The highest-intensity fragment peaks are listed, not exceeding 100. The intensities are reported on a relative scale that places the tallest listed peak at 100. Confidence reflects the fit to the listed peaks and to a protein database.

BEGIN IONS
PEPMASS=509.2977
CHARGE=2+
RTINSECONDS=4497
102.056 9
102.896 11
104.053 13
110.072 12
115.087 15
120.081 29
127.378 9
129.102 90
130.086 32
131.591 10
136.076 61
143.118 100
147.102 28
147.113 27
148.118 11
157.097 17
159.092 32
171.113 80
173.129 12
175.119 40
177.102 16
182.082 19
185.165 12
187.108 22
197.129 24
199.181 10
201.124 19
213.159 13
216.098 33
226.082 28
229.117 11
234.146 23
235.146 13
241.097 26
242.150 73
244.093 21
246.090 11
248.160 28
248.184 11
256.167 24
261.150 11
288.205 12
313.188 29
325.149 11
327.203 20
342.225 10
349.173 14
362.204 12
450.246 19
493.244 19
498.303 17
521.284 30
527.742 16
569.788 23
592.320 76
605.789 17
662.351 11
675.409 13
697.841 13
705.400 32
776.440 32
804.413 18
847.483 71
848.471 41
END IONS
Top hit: AVAALAAAGFR
Est. probability: 0.99
Modifications: none; Chemical formula: C46H76N14O12; Precursor mass error: +4.1 ppm; Bonds covered: 7 of 10; Protein match: Uncharacterized protein (CHLRE_04g228550v5, A0A2K3DUU5); Location: 1237-1247; Neutral mass: 1016.581 Da; Residues whose order the peaks leave open: A1-V2, A8-F10
Marked peaks: 175.119 y1 | 450.246 y4 | 521.284 y5 | 592.320 y6 | 705.400 y7 | 776.440 y8 | 847.483 y9 | 171.113 b2 | 242.150 b3 | 313.188 b4 | 143.118 a2 | 256.167 int(AAL) | 327.203 int(AALA) | 120.081 imm F

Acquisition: Origin (species): Chlamydomonas reinhardtii. The study asks how different transition zone proteins control the protein composition of cilia in Chlamydomonas reinhardtii. Cilia were isolated from wild type and three transition zone mutants (tctn1, cep290, nphp4) and profiled by label-free proteomics. Recorded for this sample: strain: 21gr (CC-1690, mt+); genotype: wild type; material: cilia. Digestion of the proteins employed trypsin. Run on Q Exactive HF, fragmented with HCD.